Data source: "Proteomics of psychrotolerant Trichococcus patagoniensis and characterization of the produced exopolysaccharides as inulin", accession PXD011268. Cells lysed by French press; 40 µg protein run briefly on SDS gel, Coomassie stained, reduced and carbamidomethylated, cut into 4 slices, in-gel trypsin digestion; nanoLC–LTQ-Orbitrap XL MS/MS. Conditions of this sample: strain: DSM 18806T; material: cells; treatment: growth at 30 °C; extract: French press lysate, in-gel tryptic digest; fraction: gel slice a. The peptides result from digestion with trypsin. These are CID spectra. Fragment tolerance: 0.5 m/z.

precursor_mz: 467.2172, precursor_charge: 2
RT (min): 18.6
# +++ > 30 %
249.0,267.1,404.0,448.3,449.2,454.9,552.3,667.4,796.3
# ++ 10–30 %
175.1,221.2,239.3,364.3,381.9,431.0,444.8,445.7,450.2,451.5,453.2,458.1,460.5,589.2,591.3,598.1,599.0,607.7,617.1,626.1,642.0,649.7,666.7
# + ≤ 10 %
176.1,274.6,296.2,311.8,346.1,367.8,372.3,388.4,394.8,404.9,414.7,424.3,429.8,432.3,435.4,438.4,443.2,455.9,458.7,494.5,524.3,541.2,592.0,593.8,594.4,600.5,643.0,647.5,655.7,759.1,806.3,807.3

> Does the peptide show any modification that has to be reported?
No, there is none to report.

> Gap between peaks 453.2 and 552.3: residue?
Gap of 99.1 observed, consistent with residue mass 99.1 for valine (V).

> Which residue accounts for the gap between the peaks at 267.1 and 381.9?
Delta = 114.8; match: aspartate (D) (residue mass 115.0).

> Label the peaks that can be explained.
y1+ at 175.1, y3+ at 453.2, y4+ at 552.3, y5+ at 667.4, y6+ at 796.3, b2+ at 267.1, b3+ at 381.9, b2-H2O+ at 249.0, precursor-H2O++ at 458.1

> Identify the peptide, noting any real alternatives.
HEDVMFR (near certain)